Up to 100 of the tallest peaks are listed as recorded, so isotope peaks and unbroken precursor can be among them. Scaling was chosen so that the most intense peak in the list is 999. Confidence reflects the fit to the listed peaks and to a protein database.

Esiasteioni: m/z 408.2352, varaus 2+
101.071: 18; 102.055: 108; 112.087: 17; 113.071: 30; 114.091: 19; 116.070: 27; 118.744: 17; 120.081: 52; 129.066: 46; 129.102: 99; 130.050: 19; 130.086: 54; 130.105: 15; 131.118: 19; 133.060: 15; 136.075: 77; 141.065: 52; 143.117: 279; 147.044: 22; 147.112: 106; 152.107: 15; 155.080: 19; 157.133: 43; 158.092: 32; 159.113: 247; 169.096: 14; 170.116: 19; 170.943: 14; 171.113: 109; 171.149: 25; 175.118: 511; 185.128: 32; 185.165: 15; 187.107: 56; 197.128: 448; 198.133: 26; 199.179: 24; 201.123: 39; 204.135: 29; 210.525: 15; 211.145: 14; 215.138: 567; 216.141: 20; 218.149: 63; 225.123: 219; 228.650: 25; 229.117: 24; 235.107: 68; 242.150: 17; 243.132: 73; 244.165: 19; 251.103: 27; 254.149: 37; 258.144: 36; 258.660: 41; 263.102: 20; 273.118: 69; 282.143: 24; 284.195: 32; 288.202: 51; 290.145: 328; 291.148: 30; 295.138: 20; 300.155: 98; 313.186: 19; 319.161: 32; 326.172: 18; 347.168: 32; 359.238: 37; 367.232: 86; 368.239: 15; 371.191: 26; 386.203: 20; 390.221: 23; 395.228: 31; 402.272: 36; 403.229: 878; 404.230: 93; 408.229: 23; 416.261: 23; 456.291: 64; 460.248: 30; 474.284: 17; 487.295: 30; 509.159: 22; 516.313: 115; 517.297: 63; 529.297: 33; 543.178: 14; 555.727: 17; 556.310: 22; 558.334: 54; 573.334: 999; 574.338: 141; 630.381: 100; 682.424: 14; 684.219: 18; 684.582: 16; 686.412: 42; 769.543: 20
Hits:
* ELGLIDR, probability 99%
Molecular formula: C35H62N10O12 | Theoretical neutral mass: 814.4549 Da | Cleavages seen: 6 of 6 | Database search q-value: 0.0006 | Precursor neutral mass: 814.456 Da | Order not fixed by the main ion series: none
Annotation: a1 at 102.055, imm R-NH3 at 112.087, int LG-CO at 143.117, y1-NH3 at 158.092, int LG at 171.113, y1 at 175.118, int ID-CO at 201.123, a2 at 215.138, a2 isotope at 216.141, b2-H2O at 225.123, int ID at 229.117, b2 at 243.132, y4^2 at 258.660, y2-NH3 at 273.118, b3-H2O at 282.143, int LGL at 284.195, y2 at 290.145, y2 isotope at 291.148, b3 at 300.155, y3-NH3 at 386.203, b4-H2O at 395.228, y3 at 403.229, y3 isotope at 404.230, y4 at 516.313, y5-NH3 at 556.310, y5 at 573.334, y5 isotope at 574.338, y6 at 686.412

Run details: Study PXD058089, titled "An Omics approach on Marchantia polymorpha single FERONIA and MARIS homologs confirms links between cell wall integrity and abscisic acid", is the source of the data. The sample is from Marchantia polymorpha. Sample details: run type: fraction series; material: thallus with rhizoids; pooled conditions: Tak-1, Tak-2, Mpfer-1, Mpmri-1; extract: strong cation exchange fractionation; fraction: SCX fraction 5. Enzymatic digestion was performed using trypsin. Instrument: Q Exactive Plus, HCD.